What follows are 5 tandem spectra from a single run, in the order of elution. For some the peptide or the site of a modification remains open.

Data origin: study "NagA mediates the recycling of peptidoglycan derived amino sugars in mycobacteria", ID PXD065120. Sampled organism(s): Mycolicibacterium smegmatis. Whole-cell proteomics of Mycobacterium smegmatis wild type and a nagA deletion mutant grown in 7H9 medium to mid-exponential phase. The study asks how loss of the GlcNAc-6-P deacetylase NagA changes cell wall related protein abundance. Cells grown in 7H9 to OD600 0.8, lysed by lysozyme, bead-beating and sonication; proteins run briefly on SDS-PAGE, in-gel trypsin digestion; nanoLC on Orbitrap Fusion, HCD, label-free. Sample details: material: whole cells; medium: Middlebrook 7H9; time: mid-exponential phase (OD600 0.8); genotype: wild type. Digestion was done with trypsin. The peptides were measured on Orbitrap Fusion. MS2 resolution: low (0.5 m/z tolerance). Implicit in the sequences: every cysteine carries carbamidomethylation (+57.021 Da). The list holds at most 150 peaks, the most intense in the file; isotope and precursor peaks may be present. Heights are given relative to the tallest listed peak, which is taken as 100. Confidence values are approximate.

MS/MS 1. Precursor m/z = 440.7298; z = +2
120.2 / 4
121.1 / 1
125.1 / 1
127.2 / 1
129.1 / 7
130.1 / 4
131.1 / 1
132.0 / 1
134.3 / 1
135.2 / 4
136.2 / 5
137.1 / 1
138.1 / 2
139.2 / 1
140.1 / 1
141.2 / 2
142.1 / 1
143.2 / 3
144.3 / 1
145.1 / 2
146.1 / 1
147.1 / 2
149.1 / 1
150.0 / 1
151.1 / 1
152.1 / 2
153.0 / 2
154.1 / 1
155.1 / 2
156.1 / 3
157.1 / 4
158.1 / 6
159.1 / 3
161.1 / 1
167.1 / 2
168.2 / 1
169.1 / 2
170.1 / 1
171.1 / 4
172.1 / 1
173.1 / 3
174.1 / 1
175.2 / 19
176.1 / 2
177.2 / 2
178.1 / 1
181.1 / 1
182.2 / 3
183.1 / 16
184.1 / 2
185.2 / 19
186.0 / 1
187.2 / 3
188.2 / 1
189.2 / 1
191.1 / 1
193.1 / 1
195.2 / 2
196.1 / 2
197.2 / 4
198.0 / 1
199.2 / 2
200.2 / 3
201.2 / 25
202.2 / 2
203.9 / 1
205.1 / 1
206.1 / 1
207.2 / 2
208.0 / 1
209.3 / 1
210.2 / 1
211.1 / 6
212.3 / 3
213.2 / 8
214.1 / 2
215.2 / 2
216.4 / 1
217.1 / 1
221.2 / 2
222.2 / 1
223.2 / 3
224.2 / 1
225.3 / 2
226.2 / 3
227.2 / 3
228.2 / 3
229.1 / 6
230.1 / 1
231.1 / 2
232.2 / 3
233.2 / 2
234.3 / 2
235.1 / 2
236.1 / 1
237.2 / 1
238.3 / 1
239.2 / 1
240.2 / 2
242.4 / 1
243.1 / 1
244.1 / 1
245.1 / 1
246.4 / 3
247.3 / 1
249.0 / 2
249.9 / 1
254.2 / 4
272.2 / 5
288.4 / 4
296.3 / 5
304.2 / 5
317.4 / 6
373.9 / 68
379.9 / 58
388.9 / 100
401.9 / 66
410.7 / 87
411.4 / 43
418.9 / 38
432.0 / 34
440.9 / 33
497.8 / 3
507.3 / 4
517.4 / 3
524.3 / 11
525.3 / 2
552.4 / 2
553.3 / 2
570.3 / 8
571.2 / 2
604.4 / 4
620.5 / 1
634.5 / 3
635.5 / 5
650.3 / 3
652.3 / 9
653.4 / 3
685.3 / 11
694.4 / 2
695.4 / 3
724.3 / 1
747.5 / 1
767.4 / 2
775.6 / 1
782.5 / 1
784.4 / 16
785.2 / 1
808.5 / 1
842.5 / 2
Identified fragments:
136.2 Y immonium
157.1 y1-18
158.1 y1-17
173.1 a2
175.2 y1
183.1 b2-18
201.2 b2
432.0 precursor-18^2
517.4 y4
Candidate: TVYDNIR (low, 40%)

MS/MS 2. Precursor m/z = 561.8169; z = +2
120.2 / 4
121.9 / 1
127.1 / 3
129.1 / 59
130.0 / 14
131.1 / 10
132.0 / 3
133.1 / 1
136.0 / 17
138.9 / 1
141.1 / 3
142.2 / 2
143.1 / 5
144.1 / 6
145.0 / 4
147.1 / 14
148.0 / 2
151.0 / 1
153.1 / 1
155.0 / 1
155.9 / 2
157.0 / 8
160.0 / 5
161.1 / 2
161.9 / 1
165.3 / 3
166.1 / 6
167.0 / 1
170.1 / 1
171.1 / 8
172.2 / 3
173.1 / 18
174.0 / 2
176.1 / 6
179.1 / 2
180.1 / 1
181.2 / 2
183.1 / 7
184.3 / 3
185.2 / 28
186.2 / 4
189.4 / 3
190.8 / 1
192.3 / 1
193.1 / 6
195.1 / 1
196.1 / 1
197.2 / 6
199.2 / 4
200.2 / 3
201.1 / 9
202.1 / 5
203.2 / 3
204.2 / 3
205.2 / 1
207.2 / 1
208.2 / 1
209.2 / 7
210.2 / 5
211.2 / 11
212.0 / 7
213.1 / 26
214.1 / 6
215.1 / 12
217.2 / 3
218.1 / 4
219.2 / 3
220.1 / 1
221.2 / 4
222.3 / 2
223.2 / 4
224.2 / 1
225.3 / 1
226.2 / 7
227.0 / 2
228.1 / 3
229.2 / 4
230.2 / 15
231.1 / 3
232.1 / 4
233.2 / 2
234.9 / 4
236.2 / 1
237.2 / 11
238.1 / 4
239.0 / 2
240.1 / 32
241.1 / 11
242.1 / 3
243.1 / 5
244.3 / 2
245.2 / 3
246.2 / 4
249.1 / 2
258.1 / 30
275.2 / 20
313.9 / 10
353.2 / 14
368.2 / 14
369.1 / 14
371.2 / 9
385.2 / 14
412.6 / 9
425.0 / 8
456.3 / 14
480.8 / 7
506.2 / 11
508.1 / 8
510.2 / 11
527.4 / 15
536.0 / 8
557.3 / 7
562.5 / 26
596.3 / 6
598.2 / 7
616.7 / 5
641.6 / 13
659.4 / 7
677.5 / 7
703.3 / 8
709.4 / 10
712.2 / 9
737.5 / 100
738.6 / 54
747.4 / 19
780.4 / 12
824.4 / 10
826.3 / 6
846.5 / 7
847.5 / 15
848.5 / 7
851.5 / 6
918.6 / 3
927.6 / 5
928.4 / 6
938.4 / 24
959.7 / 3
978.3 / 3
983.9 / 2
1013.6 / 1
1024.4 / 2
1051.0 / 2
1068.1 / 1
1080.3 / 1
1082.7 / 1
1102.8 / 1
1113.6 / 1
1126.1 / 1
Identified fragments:
129.1 b2
230.2 a3
240.1 b3-18
258.1 b3
368.2 b4-18
369.1 b4-17
385.2 y3
456.3 y4
527.4 y5
596.3 b6
737.5 y7
738.6 y7 isotope
847.5 y8-18
Candidate: GAEQPLAAPLR (high, 90%)

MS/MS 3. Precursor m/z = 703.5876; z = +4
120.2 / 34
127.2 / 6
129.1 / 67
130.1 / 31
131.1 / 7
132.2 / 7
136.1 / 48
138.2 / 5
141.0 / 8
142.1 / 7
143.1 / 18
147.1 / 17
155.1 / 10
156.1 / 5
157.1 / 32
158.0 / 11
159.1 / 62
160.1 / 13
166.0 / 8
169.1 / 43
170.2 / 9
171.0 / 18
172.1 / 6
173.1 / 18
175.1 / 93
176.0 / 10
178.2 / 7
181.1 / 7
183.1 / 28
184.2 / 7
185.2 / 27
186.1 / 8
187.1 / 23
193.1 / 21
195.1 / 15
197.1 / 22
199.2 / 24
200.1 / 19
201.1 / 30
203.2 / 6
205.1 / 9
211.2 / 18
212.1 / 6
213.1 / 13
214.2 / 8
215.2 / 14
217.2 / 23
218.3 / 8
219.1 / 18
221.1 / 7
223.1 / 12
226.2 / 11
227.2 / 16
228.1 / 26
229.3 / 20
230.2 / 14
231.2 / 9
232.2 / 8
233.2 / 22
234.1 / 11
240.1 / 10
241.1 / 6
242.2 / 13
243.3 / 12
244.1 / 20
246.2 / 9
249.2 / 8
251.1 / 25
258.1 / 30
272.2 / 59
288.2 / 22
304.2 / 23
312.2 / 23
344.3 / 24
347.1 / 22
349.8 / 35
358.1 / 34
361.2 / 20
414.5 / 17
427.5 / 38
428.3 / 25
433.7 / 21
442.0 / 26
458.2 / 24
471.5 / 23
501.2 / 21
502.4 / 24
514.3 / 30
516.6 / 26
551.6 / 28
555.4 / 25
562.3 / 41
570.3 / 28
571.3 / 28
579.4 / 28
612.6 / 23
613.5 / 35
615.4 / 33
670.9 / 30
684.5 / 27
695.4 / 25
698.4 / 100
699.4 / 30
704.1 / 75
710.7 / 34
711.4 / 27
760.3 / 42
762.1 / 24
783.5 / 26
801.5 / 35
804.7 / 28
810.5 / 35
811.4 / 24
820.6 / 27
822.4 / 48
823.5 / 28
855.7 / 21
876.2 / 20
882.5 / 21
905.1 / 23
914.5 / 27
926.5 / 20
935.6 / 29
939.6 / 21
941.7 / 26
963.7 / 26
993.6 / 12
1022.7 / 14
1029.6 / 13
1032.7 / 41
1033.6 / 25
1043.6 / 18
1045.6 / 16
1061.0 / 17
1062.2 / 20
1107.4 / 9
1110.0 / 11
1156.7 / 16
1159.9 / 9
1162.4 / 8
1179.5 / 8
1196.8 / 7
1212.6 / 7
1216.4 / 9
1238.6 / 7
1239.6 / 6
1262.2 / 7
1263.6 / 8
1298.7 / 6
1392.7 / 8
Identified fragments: -
Candidate: unassigned

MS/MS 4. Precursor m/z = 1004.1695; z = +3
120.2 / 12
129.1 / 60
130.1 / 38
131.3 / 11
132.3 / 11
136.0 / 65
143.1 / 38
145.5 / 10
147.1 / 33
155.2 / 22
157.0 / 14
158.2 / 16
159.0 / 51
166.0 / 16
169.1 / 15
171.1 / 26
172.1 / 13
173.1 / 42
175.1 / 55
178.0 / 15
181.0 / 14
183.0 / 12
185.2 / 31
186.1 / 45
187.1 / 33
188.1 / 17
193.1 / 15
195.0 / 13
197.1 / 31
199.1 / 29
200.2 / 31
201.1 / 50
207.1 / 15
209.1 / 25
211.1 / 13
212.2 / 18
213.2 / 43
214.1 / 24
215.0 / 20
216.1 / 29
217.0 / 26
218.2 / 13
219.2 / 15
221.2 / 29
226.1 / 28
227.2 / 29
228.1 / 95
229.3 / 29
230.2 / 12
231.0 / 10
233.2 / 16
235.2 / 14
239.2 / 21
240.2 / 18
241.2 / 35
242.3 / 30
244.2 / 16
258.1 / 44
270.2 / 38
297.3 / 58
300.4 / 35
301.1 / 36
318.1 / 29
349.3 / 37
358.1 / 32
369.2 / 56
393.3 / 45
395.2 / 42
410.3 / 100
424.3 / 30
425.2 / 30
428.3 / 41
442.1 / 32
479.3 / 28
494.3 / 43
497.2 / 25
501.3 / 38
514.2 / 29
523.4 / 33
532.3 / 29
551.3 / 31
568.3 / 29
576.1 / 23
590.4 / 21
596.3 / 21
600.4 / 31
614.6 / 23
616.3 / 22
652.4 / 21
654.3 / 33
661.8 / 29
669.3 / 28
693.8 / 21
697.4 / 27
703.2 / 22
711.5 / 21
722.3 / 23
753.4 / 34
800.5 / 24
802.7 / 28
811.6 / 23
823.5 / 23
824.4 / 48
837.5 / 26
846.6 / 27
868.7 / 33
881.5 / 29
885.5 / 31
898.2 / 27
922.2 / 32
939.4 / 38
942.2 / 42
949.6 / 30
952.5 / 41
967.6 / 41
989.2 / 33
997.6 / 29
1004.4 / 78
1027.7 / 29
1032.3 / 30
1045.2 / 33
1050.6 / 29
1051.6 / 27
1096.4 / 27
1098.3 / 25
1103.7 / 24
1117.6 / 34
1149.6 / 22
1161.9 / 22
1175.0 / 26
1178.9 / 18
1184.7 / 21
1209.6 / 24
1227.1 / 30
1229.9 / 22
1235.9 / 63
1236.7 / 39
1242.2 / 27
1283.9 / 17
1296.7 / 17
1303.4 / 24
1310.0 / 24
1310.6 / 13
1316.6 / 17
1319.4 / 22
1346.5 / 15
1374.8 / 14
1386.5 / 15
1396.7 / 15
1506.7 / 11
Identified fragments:
129.1 y1-18
136.0 Y immonium
147.1 y1
200.2 a2
211.1 b2-17
216.1 y2-18
228.1 b2
428.3 b4
494.3 y4
654.3 y5
753.4 y6
824.4 y23^3
846.6 b17^2
881.5 y7 or a9
1209.6 b12
1235.9 y23^2
Candidate: LNVTIPGVDQATAQAIVDDAHQVCPYSK (high, 90%)

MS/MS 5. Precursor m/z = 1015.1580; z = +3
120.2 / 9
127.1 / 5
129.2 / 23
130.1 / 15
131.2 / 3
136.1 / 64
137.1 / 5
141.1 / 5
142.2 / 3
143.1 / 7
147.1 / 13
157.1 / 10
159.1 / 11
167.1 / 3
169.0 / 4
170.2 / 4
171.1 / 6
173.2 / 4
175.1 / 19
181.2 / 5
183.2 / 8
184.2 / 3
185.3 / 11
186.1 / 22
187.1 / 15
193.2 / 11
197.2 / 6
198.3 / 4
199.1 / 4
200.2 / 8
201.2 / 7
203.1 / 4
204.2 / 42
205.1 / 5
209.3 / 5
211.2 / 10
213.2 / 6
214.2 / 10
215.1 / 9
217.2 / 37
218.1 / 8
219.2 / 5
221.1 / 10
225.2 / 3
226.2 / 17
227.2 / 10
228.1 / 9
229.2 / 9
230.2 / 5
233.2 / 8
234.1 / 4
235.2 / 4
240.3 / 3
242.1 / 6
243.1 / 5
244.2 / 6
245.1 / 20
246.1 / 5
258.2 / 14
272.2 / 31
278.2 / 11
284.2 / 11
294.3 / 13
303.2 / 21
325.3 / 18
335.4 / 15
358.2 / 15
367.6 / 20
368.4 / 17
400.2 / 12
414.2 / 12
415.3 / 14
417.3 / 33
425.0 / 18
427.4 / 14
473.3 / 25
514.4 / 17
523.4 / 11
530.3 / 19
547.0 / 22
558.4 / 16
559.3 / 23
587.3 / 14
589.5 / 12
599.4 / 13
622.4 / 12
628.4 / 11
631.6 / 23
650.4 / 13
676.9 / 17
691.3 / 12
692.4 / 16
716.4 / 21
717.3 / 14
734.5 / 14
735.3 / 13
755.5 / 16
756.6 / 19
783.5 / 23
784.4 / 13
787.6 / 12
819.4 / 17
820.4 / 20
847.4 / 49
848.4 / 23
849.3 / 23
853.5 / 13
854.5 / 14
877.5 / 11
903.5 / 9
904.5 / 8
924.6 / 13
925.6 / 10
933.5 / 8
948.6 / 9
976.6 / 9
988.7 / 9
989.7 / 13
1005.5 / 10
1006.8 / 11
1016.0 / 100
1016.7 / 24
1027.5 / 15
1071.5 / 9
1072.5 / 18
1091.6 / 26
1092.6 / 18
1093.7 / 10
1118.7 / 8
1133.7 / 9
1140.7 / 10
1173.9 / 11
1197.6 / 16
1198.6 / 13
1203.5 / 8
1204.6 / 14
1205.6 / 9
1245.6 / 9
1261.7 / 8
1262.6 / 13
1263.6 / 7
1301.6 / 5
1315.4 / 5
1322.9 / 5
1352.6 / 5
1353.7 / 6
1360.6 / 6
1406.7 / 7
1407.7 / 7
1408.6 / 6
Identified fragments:
120.2 F immonium
129.2 a1
136.1 Y immonium
147.1 y1
159.1 W immonium
185.3 b3^2
186.1 y2-18
204.2 y2
209.3 y4^2
244.2 a2
272.2 b2
294.3 b5^2
303.2 y3
367.6 b6^2
400.2 y4-17
417.3 y4
427.4 y7^2
530.3 y5
587.3 b5
631.6 b11^2
716.4 y6
819.4 b14^2 or a7
847.4 b7
848.4 b7 isotope
853.5 y7
924.6 y8
1071.5 y9
1091.6 b9
1092.6 b9 isotope
1204.6 b10
1205.6 b10 isotope
1261.7 b11
1406.7 y12
1407.7 b12-17
1408.6 b12-17 isotope
Candidate: RDPM[Oxidation]AM[Oxidation]LPFLGYNVGDYFAHWINVGK (very high, 99%)